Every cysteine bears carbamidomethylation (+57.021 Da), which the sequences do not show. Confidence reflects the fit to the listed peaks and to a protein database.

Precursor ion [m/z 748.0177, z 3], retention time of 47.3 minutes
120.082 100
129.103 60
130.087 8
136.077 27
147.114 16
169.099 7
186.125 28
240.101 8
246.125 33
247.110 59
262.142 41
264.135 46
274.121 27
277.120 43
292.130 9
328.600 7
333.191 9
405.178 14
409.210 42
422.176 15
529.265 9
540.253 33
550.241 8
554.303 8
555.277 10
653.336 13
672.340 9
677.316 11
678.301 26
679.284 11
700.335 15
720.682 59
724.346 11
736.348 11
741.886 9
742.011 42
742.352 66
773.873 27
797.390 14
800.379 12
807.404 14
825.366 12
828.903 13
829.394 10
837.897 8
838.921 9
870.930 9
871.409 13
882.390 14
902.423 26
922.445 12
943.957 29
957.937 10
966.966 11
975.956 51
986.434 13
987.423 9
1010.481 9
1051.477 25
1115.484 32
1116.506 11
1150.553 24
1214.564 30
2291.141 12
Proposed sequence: QYFEQFGKVEDAM(ox)LMFDK
Probability: 99%
Elemental formula: C102H148N22O31S2; Calculated mass: 2241.0122 Da; Precursor mass error: +8.5 ppm; Intensity explained: 77%; Taxon: Homo sapiens; Neutral mass: 2241.031 Da; Residues whose order the peaks leave open: Q1-Y2, G7-K8
Peaks accounted for: 120.082 -> immonium F; 129.103 -> y1-H2O; 130.087 -> y1-NH3; 136.077 -> immonium Y; 147.114 -> y1; 186.125 -> int GK; 262.142 -> y2; 264.135 -> a2; 274.121 -> b2-H2O; 277.120 -> int FE; 292.130 -> b2; 333.191 -> int FGK; 405.178 -> int FEQ; 409.210 -> y3; 422.176 -> b3-NH3; 540.253 -> y4; 550.241 -> b4-H2O; 555.277 -> b9-H2O++; 653.336 -> y5; 677.316 -> b11-H2O++; 678.301 -> b5-H2O; 679.284 -> b5-NH3; 700.335 -> y12++; 742.011 -> precursor-H2O+++; 742.352 -> precursor-NH3+++; 773.873 -> y13++; 800.379 -> y6; 825.366 -> b6-H2O; 828.903 -> y14-H2O++; 829.394 -> y14-NH3++; 837.897 -> y14++; 871.409 -> y7; 882.390 -> b7-H2O; 902.423 -> y15++; 922.445 -> y8-CH4SO; 943.957 -> y16-CH4SO++; 966.966 -> y16-H2O++; 975.956 -> y16++; 986.434 -> y8; 1010.481 -> b8-H2O; 1051.477 -> y9-CH4SO; 1115.484 -> y9; 1150.553 -> y10-CH4SO; 1214.564 -> y10

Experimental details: Species sampled: Homo sapiens. Proteins were proteolysed with trypsin. Fragmentation mode: HCD.